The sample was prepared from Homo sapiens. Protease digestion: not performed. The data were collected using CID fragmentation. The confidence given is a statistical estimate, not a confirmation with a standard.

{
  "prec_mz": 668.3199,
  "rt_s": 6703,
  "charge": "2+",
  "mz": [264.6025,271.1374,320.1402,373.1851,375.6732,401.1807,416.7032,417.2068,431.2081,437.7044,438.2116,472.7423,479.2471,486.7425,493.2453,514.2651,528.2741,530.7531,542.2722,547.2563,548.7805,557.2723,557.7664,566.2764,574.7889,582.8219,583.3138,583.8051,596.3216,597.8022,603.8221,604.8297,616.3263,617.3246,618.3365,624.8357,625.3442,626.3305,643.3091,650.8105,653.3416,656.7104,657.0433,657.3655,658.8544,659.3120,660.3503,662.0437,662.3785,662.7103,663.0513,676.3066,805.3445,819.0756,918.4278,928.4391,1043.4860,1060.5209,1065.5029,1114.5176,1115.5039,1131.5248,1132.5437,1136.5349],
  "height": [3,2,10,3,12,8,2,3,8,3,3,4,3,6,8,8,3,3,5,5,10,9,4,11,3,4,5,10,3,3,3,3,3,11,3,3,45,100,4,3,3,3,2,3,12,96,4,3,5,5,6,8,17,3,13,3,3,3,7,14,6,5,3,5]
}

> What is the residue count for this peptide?
It contains 11 residues.

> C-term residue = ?
The residue is tryptophan (W).

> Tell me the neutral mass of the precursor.
Subtract 1.00728 from the m/z and multiply the result by 2: 1334.625 Da.

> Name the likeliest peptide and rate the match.
QAAFLEERDAW, 99%

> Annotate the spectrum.
- b3, 271.1374
- b4-NH3, 401.1807
- b5-NH3, 514.2651
- int(LEER), 528.2741
- b9(2+), 530.7531
- y4, 547.2563
- b10-H2O(2+), 557.2723
- b10-NH3(2+), 557.7664
- b10(2+), 566.2764
- b6-NH3, 643.3091
- prec-H2O(2+), 659.3120
- y5, 676.3066
- y6, 805.3445
- y7, 918.4278
- b8-NH3, 928.4391
- b9-NH3, 1043.4860
- b9, 1060.5209
- y8, 1065.5029
- b10-NH3, 1114.5176
- b10, 1131.5248
- y9, 1136.5349